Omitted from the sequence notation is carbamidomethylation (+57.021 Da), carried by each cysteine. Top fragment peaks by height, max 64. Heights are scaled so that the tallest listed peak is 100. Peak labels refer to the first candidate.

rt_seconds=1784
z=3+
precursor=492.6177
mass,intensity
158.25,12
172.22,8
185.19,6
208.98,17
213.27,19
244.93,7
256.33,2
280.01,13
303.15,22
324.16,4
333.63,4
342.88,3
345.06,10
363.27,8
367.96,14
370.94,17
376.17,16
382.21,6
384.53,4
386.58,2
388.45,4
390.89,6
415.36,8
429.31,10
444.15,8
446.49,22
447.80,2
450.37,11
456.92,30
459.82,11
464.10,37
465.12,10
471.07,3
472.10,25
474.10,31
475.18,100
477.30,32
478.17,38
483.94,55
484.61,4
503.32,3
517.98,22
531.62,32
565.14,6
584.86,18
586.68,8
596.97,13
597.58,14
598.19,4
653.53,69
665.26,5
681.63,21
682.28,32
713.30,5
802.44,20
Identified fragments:
565.14 y5
333.63 y6++ +T
382.21 y7++ +P
446.49 y8++ +K
531.62 y10++ +GI
596.97 y11++ +M
653.53 y12++ +L
682.28 y13++ +G
415.36 b4
472.10 b5 +G
713.30 b7 +IK
586.68 b11++
256.33 a3
Possible peptides:
#1 IGLMGIKPTYPSAK [confident]
Theoretical neutral mass: 1474.8218 Da; Source protein: Mannose-1-phosphate guanylyltransferase (C8U37_10250, A0A2T5IQ47); Protein's organism: Trichococcus patagoniensis; Measured neutral mass: 1474.831 Da; Stretches of unproven order: Y10-P11, S12-K14

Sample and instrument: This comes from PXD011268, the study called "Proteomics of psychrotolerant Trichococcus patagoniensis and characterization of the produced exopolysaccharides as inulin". The sample was sourced from Trichococcus patagoniensis. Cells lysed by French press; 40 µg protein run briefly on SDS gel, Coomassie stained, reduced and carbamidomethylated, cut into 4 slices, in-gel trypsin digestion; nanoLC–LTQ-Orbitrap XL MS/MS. The sample: strain: DSM 18806T; material: cells; treatment: growth at 0 °C; extract: French press lysate, in-gel tryptic digest; fraction: gel slice b. Digestion enzyme: trypsin. Dissociation method: CID. Fragment tolerance: 0.5 m/z.